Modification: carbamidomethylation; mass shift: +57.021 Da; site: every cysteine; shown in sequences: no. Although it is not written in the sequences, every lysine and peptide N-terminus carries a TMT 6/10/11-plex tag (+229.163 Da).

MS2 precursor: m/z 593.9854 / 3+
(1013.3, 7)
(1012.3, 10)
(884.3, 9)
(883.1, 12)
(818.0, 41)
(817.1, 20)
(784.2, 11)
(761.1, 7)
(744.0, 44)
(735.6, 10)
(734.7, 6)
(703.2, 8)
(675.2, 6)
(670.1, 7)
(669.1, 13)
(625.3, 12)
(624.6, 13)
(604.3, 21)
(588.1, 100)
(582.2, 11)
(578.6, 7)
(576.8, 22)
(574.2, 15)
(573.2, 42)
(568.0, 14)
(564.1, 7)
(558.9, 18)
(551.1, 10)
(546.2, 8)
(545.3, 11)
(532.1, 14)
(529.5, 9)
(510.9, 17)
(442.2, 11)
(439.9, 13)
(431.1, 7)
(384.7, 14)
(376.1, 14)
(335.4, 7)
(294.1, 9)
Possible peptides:
- MVIPGGIDVHTHFQ, probability 0.99
Modified residues: only the fixed ones
Chemical formula: C78[13C]4H127N20[15N]O21S
Error: +0.2 ppm
Matched intensity: 61%
Bond coverage: 9 of 13
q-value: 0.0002
Taxon: Mus musculus
Observed mass: 1778.934 Da
Cleavage: one end was not made by the enzyme
Residues whose order the peaks leave open: M1-I3, P4-G6
Peak identities: y2 294.1, y6^2 384.7, y3 431.1, y7^2 442.2, y4 532.1, b13^3 or a3 545.3, b3 573.2, b3+i 574.2, parent-H2O^3 588.1, y11^2 604.3, b10^2 624.6, y5 669.1, b11^2 675.2, b12-H2O^2 734.7, b12^2 744.0, b6 784.2, b13^2 817.1, y7 883.1, b8 1012.3, b8+i 1013.3

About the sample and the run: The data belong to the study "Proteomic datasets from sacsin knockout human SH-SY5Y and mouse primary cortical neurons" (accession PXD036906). Species of origin: Mus musculus. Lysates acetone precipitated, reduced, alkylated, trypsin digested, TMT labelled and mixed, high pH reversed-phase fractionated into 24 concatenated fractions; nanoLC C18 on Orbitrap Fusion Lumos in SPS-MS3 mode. The peptides result from digestion with trypsin. Fragmentation method: CID. Expect fragment mass errors of up to 0.5 m/z.